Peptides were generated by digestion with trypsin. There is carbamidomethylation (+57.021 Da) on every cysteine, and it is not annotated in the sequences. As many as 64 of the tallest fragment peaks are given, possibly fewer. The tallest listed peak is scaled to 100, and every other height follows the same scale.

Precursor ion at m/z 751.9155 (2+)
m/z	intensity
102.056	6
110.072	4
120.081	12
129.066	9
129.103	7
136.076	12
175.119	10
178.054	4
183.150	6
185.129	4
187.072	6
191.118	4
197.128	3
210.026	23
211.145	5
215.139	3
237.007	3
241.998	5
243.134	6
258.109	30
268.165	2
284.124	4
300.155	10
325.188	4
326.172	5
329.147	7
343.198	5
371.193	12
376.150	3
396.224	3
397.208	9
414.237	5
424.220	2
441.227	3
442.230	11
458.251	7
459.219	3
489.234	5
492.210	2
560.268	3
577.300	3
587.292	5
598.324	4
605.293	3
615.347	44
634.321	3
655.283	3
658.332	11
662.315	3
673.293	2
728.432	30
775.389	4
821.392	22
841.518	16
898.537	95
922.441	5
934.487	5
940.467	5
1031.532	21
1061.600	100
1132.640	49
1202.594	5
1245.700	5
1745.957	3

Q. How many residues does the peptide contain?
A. It contains 14 residues.

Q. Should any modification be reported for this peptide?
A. No, none to report.

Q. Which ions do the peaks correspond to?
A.
y1: 175.12
y5: 615.35
y6: 728.43
y7: 841.52
y8: 898.54
y9: 1061.60
y10: 1132.64
b2: 129.07
b3: 258.11
b4: 371.19
b5: 442.23
b6: 605.29
b7: 662.32
y5-NH3: 598.32
b5-H2O: 424.22
a4: 343.20
a5: 414.24
a6: 577.30
a7: 634.32
int. IP-CO: 183.15
int. LA: 185.13
int. GE: 187.07
int. TL-H2O: 197.13
int. IP: 211.15
int. TL: 215.14
int. EL: 243.13
int. GEL: 300.16
E immonium: 102.06
Y immonium: 136.08

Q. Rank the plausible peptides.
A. AGELAYGIIPTLER
How sure: near certain

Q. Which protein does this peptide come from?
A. ATPase with chaperone activity, putative (ACA1_369850, L8GZ67), residues 397 to 410.

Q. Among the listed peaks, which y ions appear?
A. y1, y5, y6, y7, y8, y9 and y10.

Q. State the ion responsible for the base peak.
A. mz=1061.600; ion=y9; description=the last 9 residues (YGIIPTLER), charge 1+

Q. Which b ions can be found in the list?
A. b2, b3, b4, b5, b6 and b7.